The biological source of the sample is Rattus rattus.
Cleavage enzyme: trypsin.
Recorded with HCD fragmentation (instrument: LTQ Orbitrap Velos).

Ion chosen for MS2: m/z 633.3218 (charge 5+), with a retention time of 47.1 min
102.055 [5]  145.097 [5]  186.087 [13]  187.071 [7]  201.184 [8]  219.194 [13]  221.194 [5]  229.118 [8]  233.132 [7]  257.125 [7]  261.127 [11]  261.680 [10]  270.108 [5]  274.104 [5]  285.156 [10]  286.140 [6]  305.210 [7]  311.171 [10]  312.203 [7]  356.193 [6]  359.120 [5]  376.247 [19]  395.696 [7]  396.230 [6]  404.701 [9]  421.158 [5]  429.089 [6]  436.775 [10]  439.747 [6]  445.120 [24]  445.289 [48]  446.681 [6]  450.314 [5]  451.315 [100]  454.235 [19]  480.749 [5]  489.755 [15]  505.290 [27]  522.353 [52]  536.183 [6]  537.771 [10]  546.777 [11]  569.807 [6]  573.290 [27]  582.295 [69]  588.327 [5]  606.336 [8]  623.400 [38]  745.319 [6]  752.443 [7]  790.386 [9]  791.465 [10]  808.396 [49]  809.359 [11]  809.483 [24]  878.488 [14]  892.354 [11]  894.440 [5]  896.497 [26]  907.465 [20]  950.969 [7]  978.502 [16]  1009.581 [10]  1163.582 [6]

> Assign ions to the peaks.
451.315 [y1 +K[+304.2054]], 522.353 [y2 +A], 261.680 [y2++], 623.400 [y3 +T], 312.203 [y3++], 752.443 [y4 +E], 896.497 [y6 +SG], 1009.581 [y7 +L], 950.969 [y15++], 376.247 [b1 +[+304.2054]-A], 505.290 [b2 +E], 606.336 [b3 +T], 808.396 [b5 +SD], 907.465 [b6 +V], 978.502 [b7 +A], 1163.582 [b9 +NA], 396.230 [y5-H2O++], 878.488 [y6-H2O], 439.747 [y6-H2O++], 569.807 [y8-H2O++], 588.327 [b3-H2O], 790.386 [b5-H2O], 186.087 [internal AN], 187.071 [internal AD], 229.118 [internal LD], 233.132 [internal IM[+15.9949]-CO], 257.125 [internal ANA], 261.127 [internal IM[+15.9949]], 274.104 [internal SGE], 285.156 [internal VAN], 286.140 [internal DVA], 356.193 [internal VANA], 359.120 [internal DGAD], 421.158 [internal C[+57.0215]IM[+15.9949]], 536.183 [internal DC[+57.0215]IM[+15.9949]], 102.055 [imm(E)], 305.210 [tag ion]

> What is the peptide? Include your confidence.
[+304.2054]-AETSDVANAVLDGADC[+57.0215]IM[+15.9949]LSGETAK[+304.2054]
Confidence in the match: near certain, 99%
Other possibilities: nothing close

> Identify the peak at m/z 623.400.
The signal at m/z 623.400 corresponds to y3, namely the last 3 residues (TAK), charge 1+.

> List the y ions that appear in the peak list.
y1, y2, y3, y4, y6, y7 and y15.

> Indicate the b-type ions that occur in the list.
b1, b2, b3, b5, b6, b7 and b9.